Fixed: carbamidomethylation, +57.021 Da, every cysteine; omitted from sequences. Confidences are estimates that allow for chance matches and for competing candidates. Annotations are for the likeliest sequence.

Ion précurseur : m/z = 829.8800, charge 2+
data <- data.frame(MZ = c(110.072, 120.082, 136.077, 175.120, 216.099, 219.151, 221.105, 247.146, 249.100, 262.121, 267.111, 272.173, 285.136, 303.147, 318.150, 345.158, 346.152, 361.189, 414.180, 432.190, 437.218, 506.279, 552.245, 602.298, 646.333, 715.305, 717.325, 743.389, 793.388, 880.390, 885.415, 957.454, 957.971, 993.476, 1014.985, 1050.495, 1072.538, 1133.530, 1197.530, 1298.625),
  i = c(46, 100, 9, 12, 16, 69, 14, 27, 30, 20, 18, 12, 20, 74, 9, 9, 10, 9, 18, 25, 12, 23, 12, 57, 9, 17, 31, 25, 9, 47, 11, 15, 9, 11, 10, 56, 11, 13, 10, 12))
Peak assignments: y2 at 303.15 | y3 at 432.19 | y5 at 602.30 | y6 at 717.33 | y7 at 880.39 | y8 at 993.48 | y9 at 1050.50 | y10 at 1197.53 | b2 at 247.15 | b3 at 361.19 | y2-H2O at 285.14 | y3-H2O at 414.18 | y10-CH4SO at 1133.53 | a2 at 219.15 | internal NT at 216.10 | internal EH-H2O at 249.10 | internal FN at 262.12 | internal EH at 267.11 | internal M(+15.99)GL at 318.15 | internal GIEH at 437.22 | immonium H at 110.07 | immonium F at 120.08 | immonium Y at 136.08
Interpretation: VFNTM(+15.99)GLYDGIEHF
Confidence in the match: 99%
Modifications: oxidation on M5 | Source protein: Melanoma-associated antigen B10 (MAGEB10, Q96LZ2) | Location: 226-239 | Taxon: Homo sapiens | Neutral mass: 1657.745 Da | Stretches of unproven order: V1-F2, G10-I11, H13-F14

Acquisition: The origin of the sample is Homo sapiens. Fragmentation = HCD.